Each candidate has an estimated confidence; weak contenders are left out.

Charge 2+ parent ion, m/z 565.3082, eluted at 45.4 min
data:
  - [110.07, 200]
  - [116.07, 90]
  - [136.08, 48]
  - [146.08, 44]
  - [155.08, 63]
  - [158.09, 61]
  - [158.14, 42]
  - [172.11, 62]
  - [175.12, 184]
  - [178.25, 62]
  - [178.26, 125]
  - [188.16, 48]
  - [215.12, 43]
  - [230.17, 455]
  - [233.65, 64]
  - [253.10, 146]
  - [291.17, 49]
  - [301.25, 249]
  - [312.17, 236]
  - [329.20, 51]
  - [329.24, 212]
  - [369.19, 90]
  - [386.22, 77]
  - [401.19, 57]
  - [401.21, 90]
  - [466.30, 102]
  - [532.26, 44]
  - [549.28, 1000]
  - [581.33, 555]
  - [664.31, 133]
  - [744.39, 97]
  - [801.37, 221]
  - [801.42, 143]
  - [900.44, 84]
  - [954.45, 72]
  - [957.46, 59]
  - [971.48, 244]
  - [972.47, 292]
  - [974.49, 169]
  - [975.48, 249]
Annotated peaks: imm. H (110.07), imm. Y (136.08), internal-GP (155.08), y1-NH3 (158.09), y1 (175.12), y2-NH3 (215.12), tag ion (230.17), internal-HD (253.10), a1 (301.25), y3-NH3 (312.17), y3 (329.20), b1 (329.24), y4-NH3 (369.19), y4 (386.22), y7 2+ (401.19), b5 2+ (401.21), b2 (466.30), y5-NH3 (532.26), y5 (549.28), b3 (581.33), y6 (664.31), b4 (744.39), y7 (801.37), b5 (801.42)
Peptide matches:
  (+229.16)-VHDYGPGR | 99%
Mods: a TMT 6/10/11-plex tag on the N-terminus
Formula: C47[13C]4H77N14[15N]O14
Calculated mass: 1128.5879 Da
Mass error: +12.3 ppm
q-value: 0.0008
Protein: Cation diffusion facilitator family transporter (Dhaf_2381, B8FTH6)
Position in protein: 253-260
Order not fixed by the main ion series: P6-G7

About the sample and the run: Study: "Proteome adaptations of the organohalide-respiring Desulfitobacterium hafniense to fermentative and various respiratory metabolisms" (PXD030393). Species sampled: Desulfitobacterium hafniense DCB-2. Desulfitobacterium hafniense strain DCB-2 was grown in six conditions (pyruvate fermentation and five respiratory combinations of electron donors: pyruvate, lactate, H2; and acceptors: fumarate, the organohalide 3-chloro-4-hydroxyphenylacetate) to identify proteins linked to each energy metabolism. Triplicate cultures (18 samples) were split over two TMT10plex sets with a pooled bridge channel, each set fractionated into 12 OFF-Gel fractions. Sample conditions: strain: DCB-2; material: cells; extract: OFF-Gel peptide fraction; fraction: 09. The protease used was trypsin. The instrument was Orbitrap Fusion Lumos, and the fragmentation method was HCD.